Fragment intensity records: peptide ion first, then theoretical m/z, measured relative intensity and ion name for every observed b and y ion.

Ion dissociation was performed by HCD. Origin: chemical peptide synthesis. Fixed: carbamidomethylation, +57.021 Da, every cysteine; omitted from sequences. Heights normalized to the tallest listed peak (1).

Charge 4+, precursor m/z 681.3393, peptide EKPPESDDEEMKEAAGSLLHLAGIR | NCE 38
-----
175.119: 0.32 <y1>
258.145: 0.11 <b2>
288.203: 0.02 <y2>
333.706: 0.59 <y6^2>
345.224: 0.23 <y3>
355.198: 0.11 <b3>
390.248: 0.13 <y7^2>
416.262: 0.82 <y4>
446.790: 0.05 <y8^2>
479.284: 0.05 <y14^3>
490.306: 0.05 <y9^2>
518.817: 0.15 <y10^2>
522.964: 0.05 <y15^3>
529.346: 1.00 <y5>
554.335: 0.21 <y11^2>
589.854: 0.28 <y12^2>
644.256: 0.17 <b11^2>
647.335: 0.03 <y18^3>
654.375: 0.28 <y13^2>
666.405: 0.92 <y6>
714.688: 0.09 <y20^3>
718.423: 0.20 <y14^2>
757.702: 0.03 <y21^3>
779.489: 0.44 <y7>
783.943: 0.06 <y15^2>
790.053: 0.24 <y22^3>
822.404: 0.14 <y23^3>
843.862: 0.05 <b15^2>
892.573: 0.14 <y8>
912.985: 0.04 <y17^2>
970.499: 0.03 <y18^2>
979.605: 0.13 <y9>
1036.626: 0.35 <y10>
1071.528: 0.07 <y20^2>
1107.663: 0.21 <y11>
1136.050: 0.05 <y21^2>
1156.464: 0.03 <b10>
1178.700: 0.22 <y12>
1184.576: 0.07 <y22^2>
1287.505: 0.06 <b11>
1307.743: 0.15 <y13>
-----

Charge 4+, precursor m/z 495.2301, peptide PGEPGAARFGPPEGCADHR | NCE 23
-----
155.081: 0.10 <b2>
156.593: 0.08 <y2^2>
175.119: 0.04 <y1>
249.625: 0.03 <y4^2>
284.124: 0.24 <b3>
312.178: 0.13 <y2>
329.640: 0.06 <y5^2>
358.151: 0.26 <y6^2>
427.205: 0.09 <y3>
470.735: 0.45 <b10^2>
498.242: 0.17 <y4>
519.262: 0.24 <b11^2>
533.248: 0.03 <y15^3>
565.599: 1.00 <y16^3>
580.273: 0.10 <b7>
627.620: 0.10 <y18^3>
632.309: 0.21 <b13^2>
658.273: 0.03 <y5>
660.820: 0.17 <b14^2>
715.294: 0.21 <y6>
740.836: 0.04 <b15^2>
776.354: 0.03 <b16^2>
844.337: 0.04 <y7>
847.894: 0.07 <y16^2>
-----

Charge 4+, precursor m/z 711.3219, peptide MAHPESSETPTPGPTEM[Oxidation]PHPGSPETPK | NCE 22
-----
340.144: 0.02 <b3>
485.700: 0.05 <b9^2>
507.573: 0.03 <y14^3>
534.227: 0.04 <b10^2>
558.931: 1.00 <y16^3>
584.751: 0.21 <b11^2>
597.285: 0.01 <y11^2>
624.965: 0.35 <y18^3>
658.647: 0.01 <y19^3>
661.788: 0.02 <b13^2>
760.856: 0.09 <y14^2>
789.367: 0.12 <y15^2>
837.893: 0.96 <y16^2>
869.346: 0.06 <b8>
888.417: 0.05 <y17^2>
936.943: 0.10 <y18^2>
970.393: 0.29 <b9>
1168.494: 0.21 <b11>
-----

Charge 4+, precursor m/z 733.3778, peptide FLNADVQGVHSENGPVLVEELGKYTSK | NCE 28
-----
147.113: 0.05 <y1>
234.145: 0.05 <y2>
261.160: 0.38 <b2>
335.193: 0.04 <y3>
375.203: 0.16 <b3>
398.732: 0.01 <y7^2>
446.240: 0.04 <b4>
463.253: 0.03 <y8^2>
498.256: 0.05 <y4>
527.774: 0.04 <y9^2>
561.267: 0.02 <b5>
577.309: 0.07 <y10^2>
626.351: 0.03 <y5>
633.851: 0.07 <y11^2>
660.335: 0.02 <b6>
663.009: 0.04 <y18^3>
683.372: 0.21 <y6>
683.385: 0.21 <y12^2>
696.032: 0.01 <y19^3>
715.039: 0.09 <y20^3>
731.911: 0.04 <y13^2>
734.844: 0.02 <b14^2>
757.725: 0.09 <y21^3>
760.422: 0.01 <y14^2>
788.394: 0.01 <b7>
790.748: 0.15 <y22^3>
796.456: 0.11 <y7>
817.443: 0.04 <y15^2>
829.091: 0.31 <y23^3>
832.905: 0.03 <b16^2>
845.415: 0.01 <b8>
852.770: 0.32 <y24^3>
881.965: 0.02 <y16^2>
889.447: 0.02 <b17^2>
890.784: 1.00 <y25^3>
925.481: 0.18 <y17^2>
925.499: 0.18 <y8>
928.479: 0.12 <y26^3>
928.799: 0.13 <b26^3>
944.484: 0.02 <b9>
994.010: 0.20 <y18^2>
1043.544: 0.03 <y19^2>
1054.542: 0.26 <y9>
1072.055: 0.11 <y20^2>
1136.084: 0.05 <y21^2>
1153.610: 0.17 <y10>
1168.575: 0.02 <b11>
1185.619: 0.02 <y22^2>
1243.132: 0.03 <y23^2>
1266.694: 0.06 <y11>
1365.762: 0.01 <y12>
1462.815: 0.01 <y13>
-----

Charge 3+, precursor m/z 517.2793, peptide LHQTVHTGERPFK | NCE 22
-----
147.113: 0.03 <y1>
251.150: 0.34 <b2>
358.696: 0.13 <b6^2>
379.209: 0.04 <b3>
417.727: 0.07 <y7^2>
480.257: 0.03 <b4>
586.315: 0.13 <y10^2>
650.344: 1.00 <y11^2>
718.873: 0.03 <y12^2>
733.399: 0.04 <y6>
834.447: 0.10 <y7>
-----

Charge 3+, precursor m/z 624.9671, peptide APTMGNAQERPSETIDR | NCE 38
-----
169.097: 0.19 <b2>
175.119: 0.55 <y1>
270.145: 0.12 <b3>
290.146: 0.04 <y2>
403.230: 0.01 <y3>
409.206: 0.02 <y7^2>
487.257: 0.12 <y8^2>
504.278: 0.10 <y4>
551.778: 0.03 <y9^2>
615.807: 0.07 <y10^2>
643.287: 0.02 <b7>
651.326: 0.13 <y11^2>
708.347: 0.11 <y12^2>
720.352: 0.03 <y6>
736.858: 0.72 <y13^2>
802.378: 0.69 <y14^2>
817.405: 0.27 <y7>
852.902: 1.00 <y15^2>
901.429: 0.09 <y16^2>
1056.489: 0.01 <b10>
-----

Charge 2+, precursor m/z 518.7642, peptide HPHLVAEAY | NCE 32
-----
182.081: 1.00 <y1>
235.119: 0.27 <b2>
243.135: 0.07 <b4^2>
253.118: 0.39 <y2>
292.669: 0.17 <b5^2>
328.187: 0.28 <b6^2>
372.178: 0.07 <b3>
392.709: 0.34 <b7^2>
485.262: 0.15 <b4>
584.330: 0.18 <b5>
655.367: 0.21 <b6>
784.410: 0.32 <b7>
855.447: 0.20 <b8>
-----

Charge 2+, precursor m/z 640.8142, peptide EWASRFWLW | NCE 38
-----
205.097: 0.81 <y1>
316.129: 0.08 <b2>
318.181: 0.24 <y2>
630.299: 0.25 <b5>
777.368: 0.21 <b6>
807.430: 0.07 <y5>
894.462: 0.31 <y6>
963.447: 0.37 <b7>
965.499: 1.00 <y7>
1076.531: 0.17 <b8>
1151.578: 0.03 <y8>
-----

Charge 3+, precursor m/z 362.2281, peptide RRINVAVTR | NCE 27
-----
157.108: 0.15 <b2^2>
175.119: 1.00 <y1>
188.121: 0.06 <y3^2>
270.672: 0.16 <b4^2>
273.174: 0.08 <y5^2>
276.167: 0.36 <y2>
355.725: 0.22 <b6^2>
375.235: 0.77 <y3>
405.259: 0.37 <b7^2>
446.272: 0.92 <y4>
455.783: 0.31 <b8^2>
464.788: 0.34 <y8^2>
545.341: 0.17 <y5>
772.468: 0.10 <y7>
-----

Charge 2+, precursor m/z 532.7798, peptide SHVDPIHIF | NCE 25
-----
166.086: 0.30 <y1>
225.098: 0.55 <b2>
279.170: 0.15 <y2>
324.167: 0.21 <b3>
325.169: 0.02 <b6^2>
393.698: 1.00 <b7^2>
416.229: 0.12 <y3>
439.194: 0.24 <b4>
450.240: 0.81 <b8^2>
489.264: 0.12 <y8^2>
626.366: 0.22 <y5>
649.330: 0.20 <b6>
741.393: 0.22 <y6>
786.389: 0.35 <b7>
840.461: 0.42 <y7>
899.473: 0.27 <b8>
-----

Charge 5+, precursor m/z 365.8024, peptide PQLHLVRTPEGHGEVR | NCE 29
-----
175.119: 0.26 <y1>
226.119: 0.32 <b2>
230.629: 0.06 <y4^2>
238.634: 0.21 <b4^2>
274.187: 0.67 <y2>
282.177: 0.03 <b7^3>
294.147: 0.05 <y8^3>
299.159: 0.30 <y5^2>
327.670: 0.33 <y6^2>
339.203: 0.18 <b3>
379.863: 0.12 <y10^3>
403.230: 0.23 <y3>
410.231: 0.09 <b11^3>
412.886: 0.68 <y11^3>
440.717: 0.16 <y8^2>
450.581: 0.88 <y12^3>
460.251: 1.00 <y4>
473.285: 0.05 <b8^2>
476.262: 0.21 <b4>
496.267: 0.40 <y13^3>
533.962: 0.03 <y14^3>
569.292: 0.05 <y10^2>
589.346: 0.03 <b5>
597.310: 0.10 <y5>
614.844: 0.09 <b11^2>
618.826: 0.11 <y11^2>
654.332: 0.10 <y6>
675.368: 0.12 <y12^2>
783.374: 0.03 <y7>
-----

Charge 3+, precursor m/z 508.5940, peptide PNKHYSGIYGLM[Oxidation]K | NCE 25
-----
147.113: 1.00 <y1>
212.103: 0.17 <b2>
314.162: 0.26 <y5^2>
320.664: 0.19 <b5^2>
340.198: 0.10 <b3>
364.180: 0.34 <b6^2>
392.690: 0.20 <b7^2>
407.232: 0.28 <y3>
442.731: 0.16 <y8^2>
449.233: 0.84 <b8^2>
464.254: 0.53 <y4>
524.263: 0.22 <y9^2>
530.764: 0.29 <b9^2>
559.275: 0.15 <b10^2>
592.792: 0.19 <y10^2>
615.817: 0.30 <b11^2>
627.317: 0.69 <y5>
640.320: 0.32 <b5>
656.840: 0.35 <y11^2>
689.335: 0.29 <b12^2>
713.861: 0.43 <y12^2>
797.423: 0.19 <y7>
-----